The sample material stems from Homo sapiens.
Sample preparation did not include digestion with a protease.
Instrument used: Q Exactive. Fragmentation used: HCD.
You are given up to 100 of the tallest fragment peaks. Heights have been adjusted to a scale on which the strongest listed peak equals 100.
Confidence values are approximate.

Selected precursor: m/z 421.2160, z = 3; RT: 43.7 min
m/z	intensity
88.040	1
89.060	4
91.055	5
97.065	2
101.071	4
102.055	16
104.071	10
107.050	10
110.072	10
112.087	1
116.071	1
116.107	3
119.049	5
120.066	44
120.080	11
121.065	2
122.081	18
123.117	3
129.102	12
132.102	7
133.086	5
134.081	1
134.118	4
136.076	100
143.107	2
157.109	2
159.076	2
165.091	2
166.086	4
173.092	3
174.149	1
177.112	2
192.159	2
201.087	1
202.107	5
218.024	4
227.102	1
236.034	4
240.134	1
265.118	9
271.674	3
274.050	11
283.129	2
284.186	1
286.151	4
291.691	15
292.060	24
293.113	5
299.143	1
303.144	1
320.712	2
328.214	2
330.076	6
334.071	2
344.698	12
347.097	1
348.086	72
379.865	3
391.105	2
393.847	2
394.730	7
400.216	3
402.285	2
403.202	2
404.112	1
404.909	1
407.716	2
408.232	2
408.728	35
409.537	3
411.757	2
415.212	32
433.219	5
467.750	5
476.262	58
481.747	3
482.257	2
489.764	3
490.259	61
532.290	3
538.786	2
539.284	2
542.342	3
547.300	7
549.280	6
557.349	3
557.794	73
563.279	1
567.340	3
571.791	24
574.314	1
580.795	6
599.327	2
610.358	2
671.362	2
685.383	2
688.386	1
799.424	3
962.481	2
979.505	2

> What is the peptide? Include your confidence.
REFVRQYYT
P(correct): 99%
Runners-up: none

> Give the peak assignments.
101.071 -> imm Q, 102.055 -> y1-18, 112.087 -> imm R-17, 120.066 -> y1, 120.080 -> imm F, 136.076 -> imm Y, 265.118 -> y2-18, 283.129 -> y2, 286.151 -> b2, 344.698 -> b5^2+, 400.216 -> b6-17^2+, 408.728 -> b6^2+, 415.212 -> y6^2+, 433.219 -> b3, 481.747 -> b7-17^2+, 490.259 -> b7^2+, 532.290 -> b4, 547.300 -> int(VRQY), 563.279 -> b8-17^2+, 571.791 -> b8^2+, 671.362 -> b5-17, 688.386 -> b5, 799.424 -> b6-17, 962.481 -> b7-17, 979.505 -> b7

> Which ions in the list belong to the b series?
b2, b3, b4, b5, b6, b7 and b8.

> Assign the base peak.
m/z 136.076, ion imm Y, the immonium ion of tyrosine.

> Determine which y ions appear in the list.
y1, y2 and y6.

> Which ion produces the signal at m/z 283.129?
The annotation at m/z 283.129 is y2, which stands for the last 2 residues (YT), charge 1+.